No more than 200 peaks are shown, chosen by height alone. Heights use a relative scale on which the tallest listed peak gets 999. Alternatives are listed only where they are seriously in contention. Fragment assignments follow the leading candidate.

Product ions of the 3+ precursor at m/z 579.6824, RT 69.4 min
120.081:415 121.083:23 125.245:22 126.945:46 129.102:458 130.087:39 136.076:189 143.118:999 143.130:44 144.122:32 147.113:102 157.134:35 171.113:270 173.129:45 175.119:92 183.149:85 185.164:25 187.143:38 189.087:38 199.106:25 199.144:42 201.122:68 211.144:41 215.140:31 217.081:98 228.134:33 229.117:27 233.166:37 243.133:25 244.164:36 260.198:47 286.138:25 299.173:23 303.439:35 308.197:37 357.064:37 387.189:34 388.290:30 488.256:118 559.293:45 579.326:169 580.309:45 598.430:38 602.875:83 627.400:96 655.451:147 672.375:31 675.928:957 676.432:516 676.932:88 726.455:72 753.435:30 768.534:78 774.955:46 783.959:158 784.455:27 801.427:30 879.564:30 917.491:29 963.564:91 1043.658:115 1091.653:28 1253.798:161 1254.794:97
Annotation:
* 147.113 = y1
* 260.198 = y2
* 388.290 = y3
* 598.430 = y5
* 655.451 = y6
* 768.534 = y7
* 1043.658 = y9
* 1253.798 = y11
* 627.400 = y11(2+)
* 675.928 = y12(2+)
* 726.455 = y13(2+)
* 783.959 = y14(2+)
* 171.113 = b2
* 286.138 = b3
* 387.189 = b4
* 129.102 = y1-H2O
* 130.087 = y1-NH3
* 879.564 = y8-NH3
* 774.955 = y14-H2O(2+)
* 143.118 = a2
* 183.149 = int(PI-CO)
* 189.087 = int(DT-CO)
* 199.106 = int(TP)
* 201.122 = int(ID-CO)
* 211.144 = int(PI)
* 217.081 = int(DT)
* 229.117 = int(ID)
* 299.173 = int(QLG)
* 308.197 = int(PPI)
* 120.081 = immonium F
* 121.083 = immonium F iso1
* 144.122 = a2 iso1
* 676.432 = y12(2+) iso1
* 676.932 = y12(2+) iso2
* 784.455 = y14(2+) iso1
* 1254.794 = y11 iso1
Ranked matches:
- GIDTPPIFQLGPIKIK - 0.99
Molecular formula: C83H137N19O21 | Precursor error: +1.0 ppm | Intensity explained: 79% | Bond coverage: 11 of 15 | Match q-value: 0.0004 | Residues whose order the peaks leave open: G1-I2, P6-I7, F8-Q9, P12-I13

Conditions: The digesting enzyme was trypsin. Fragmented by HCD.